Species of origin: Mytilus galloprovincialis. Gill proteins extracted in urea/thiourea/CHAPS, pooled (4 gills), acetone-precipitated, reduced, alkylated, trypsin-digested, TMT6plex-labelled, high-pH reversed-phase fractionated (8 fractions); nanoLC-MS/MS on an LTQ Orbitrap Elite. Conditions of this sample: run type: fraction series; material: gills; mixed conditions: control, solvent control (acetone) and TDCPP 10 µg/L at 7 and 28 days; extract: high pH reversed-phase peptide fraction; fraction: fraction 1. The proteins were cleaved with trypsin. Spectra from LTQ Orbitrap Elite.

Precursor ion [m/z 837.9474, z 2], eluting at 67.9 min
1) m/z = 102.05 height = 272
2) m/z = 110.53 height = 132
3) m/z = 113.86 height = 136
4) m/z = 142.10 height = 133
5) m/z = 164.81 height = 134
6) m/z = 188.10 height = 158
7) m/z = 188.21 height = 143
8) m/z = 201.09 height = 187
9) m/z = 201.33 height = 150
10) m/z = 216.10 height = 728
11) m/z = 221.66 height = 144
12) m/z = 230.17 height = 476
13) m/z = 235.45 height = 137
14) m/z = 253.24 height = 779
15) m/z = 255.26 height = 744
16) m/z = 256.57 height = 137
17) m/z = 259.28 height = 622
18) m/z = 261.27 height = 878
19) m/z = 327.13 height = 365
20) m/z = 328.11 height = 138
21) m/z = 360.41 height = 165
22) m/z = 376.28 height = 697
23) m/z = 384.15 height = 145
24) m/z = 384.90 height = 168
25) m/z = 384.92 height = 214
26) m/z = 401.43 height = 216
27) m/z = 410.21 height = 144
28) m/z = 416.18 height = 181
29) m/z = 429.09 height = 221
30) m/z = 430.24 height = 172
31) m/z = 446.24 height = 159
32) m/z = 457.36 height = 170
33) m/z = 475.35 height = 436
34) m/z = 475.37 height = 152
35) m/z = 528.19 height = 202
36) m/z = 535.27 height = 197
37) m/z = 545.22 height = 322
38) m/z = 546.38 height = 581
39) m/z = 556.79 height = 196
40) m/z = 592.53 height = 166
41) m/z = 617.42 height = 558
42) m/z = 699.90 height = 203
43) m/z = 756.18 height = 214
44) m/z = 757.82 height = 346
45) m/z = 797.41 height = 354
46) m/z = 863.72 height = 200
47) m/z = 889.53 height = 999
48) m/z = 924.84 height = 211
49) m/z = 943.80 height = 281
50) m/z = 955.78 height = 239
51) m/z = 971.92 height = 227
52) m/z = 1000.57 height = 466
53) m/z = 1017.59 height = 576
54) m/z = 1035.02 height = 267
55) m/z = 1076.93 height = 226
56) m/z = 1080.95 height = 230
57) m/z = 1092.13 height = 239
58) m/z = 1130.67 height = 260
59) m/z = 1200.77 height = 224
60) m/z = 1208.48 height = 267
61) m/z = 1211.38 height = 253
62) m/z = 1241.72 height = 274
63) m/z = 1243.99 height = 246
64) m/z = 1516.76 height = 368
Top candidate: NTEAEIQGSQAAVK[+229.1629] [very high]
Elemental formula: C67[13C]4H120N19[15N]O26
Bonds covered: 9 of 13
Protein's organism: Mytilus galloprovincialis
Labelled peaks:
  102.05 E immonium
  188.10 a2+
  216.10 b2+
  230.17 cleaved tag
  327.13 b3-H2O+
  328.11 b3-NH3+
  376.28 y1+
  416.18 b4+
  475.35 y2+
  528.19 b5-NH3+
  545.22 b5+
  546.38 y3+
  617.42 y4+
  889.53 y7+
  1000.57 y8-NH3+
  1017.59 y8+
  1130.67 y9+